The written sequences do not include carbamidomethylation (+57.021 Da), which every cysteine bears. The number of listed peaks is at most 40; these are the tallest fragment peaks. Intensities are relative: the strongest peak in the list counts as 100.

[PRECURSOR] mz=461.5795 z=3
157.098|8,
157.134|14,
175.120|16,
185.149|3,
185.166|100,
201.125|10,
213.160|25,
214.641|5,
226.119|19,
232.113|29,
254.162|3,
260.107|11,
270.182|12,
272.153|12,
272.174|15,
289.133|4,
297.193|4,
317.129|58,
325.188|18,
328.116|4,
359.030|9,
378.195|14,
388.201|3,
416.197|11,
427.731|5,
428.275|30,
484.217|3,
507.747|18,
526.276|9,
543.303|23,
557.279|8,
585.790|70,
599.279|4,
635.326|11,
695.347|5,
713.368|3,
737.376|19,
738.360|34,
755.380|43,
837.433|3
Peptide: LVGVCVPDDRPR
Confidence in the match: firm, 99%
Modified residues: only the fixed ones
Theoretical neutral mass: 1381.7136 Da
Error: +2.2 ppm
Measured neutral mass: 1381.717 Da
Annotated peaks:
a2 185.17
y10++ 585.79
internal GVC 317.13
y6 755.38
y6-NH3 738.36
y3 428.28
internal VC-CO 232.11
b2 213.16
y4 543.30
y6-H2O 737.38
y8++ 507.75
y1 175.12
y2 272.17
y6++ 378.20
b3 270.18
y4++ 272.15
internal VGVC 416.20
y11++ 635.33
internal VC 260.11
y4-NH3 526.28
y9++ 557.28
internal VG 157.10
y3++ 214.64
y7++ 427.73
internal PDD 328.12
y2-H2O 254.16
y7-NH3 837.43
internal PDDR 484.22

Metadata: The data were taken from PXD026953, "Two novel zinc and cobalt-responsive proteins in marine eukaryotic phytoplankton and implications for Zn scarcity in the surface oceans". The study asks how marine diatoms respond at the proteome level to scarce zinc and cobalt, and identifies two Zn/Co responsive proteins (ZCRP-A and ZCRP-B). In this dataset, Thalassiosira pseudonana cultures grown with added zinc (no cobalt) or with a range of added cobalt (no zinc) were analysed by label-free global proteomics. The sample: organism: Thalassiosira pseudonana; strain: CCMP1335; material: whole cells; treatment: cobalt added (no zinc); time: log phase; medium: EDTA-buffered trace metal seawater medium. enzyme=trypsin. These spectra were measured on Q Exactive.